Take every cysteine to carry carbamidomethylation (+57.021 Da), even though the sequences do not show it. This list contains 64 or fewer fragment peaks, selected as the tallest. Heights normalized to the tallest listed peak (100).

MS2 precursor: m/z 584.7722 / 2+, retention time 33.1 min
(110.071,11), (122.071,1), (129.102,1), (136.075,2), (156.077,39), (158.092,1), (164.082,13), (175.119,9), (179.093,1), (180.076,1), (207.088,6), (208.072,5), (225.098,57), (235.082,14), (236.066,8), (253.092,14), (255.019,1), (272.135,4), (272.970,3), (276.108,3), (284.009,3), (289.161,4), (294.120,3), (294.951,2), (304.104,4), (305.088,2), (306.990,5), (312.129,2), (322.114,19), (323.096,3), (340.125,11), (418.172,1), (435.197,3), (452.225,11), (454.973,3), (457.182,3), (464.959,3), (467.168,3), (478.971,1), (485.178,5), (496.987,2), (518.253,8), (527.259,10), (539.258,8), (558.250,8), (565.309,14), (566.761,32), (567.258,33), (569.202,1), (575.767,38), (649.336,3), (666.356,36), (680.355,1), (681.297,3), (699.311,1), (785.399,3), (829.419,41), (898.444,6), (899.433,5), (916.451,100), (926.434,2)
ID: N(+0.98)HSYTLYNR
Match probability: 0.99
Chemical formula: C51H73N15O17
Monoisotopic mass: 1167.5309 Da
Matched intensity: 69%
Backbone bonds with an ion: 8 of 8
From protein: Melanoma-associated antigen E1 (MAGEE1, Q9HCI5)
Position in protein: 809-817
Protein's organism: Homo sapiens
Neutral mass: 1167.530 Da
Annotation: 110.071 immonium H, 136.075 immonium Y, 158.092 y(1)-NH3, 175.119 y(1), 225.098 a(2), 235.082 b(2)-H2O, 236.066 b(2)-NH3, 253.092 b(2), 272.135 y(2)-NH3, 289.161 y(2), 312.129 a(3), 322.114 b(3)-H2O, 323.096 b(3)-NH3, 340.125 b(3), 435.197 y(3)-NH3, 452.225 y(3), 485.178 b(4)-H2O, 518.253 y(8)-H2O++, 527.259 y(8)++, 565.309 y(4), 575.767 prec-H2O++, 649.336 y(5)-NH3, 666.356 y(5), 699.311 b(6)-H2O, 829.419 y(6), 898.444 y(7)-H2O, 899.433 y(7)-NH3, 916.451 y(7)

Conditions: Sample source (organism): Homo sapiens. Protease for the digest: trypsin. The peptide ions were fragmented by HCD.